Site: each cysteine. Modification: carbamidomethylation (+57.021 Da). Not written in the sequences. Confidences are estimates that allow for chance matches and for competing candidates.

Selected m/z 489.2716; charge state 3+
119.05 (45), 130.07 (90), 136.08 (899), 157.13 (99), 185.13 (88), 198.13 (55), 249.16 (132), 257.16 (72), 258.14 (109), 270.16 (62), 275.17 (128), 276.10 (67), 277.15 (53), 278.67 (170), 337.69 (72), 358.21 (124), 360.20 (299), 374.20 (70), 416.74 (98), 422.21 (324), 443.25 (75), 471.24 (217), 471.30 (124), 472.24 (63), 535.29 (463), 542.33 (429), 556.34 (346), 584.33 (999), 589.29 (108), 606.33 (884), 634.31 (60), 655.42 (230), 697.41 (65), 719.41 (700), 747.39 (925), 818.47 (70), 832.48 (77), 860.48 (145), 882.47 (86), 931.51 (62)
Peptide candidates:
* GRAWLYLALM(+15.99)QK (99%)
Molecular formula: C68H108N18O16S
Theoretical neutral mass: 1464.7911 Da
Mass error: +1.2 ppm
Matched intensity: 86%
Source protein: RUN and FYVE domain-containing protein 1 (RUFY1, Q96T51)
Position in protein: 207-218
Protein's organism: Homo sapiens
Matched peaks: y2 (275.17); y3 (422.21); y4 (535.29); y5 (606.33); y6 (719.41); y7 (882.47); b4 (471.24); b5 (584.33); b6 (747.39); b6++ (374.20); b7 (860.48); b8 (931.51); y2-H2O (257.16); y2-NH3 (258.14); y3-CH4SO (358.21); y4-CH4SO (471.30); y5-CH4SO (542.33); y6-CH4SO (655.42); a4 (443.25); a5 (556.34); a7 (832.48); LA-CO internal (157.13); LA internal (185.13); LY-CO internal (249.16); M(+15.99)Q internal (276.10); LY internal (277.15); Imm-Y (136.08)

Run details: Sample source (organism): Homo sapiens. Proteolysis: trypsin. These are HCD spectra.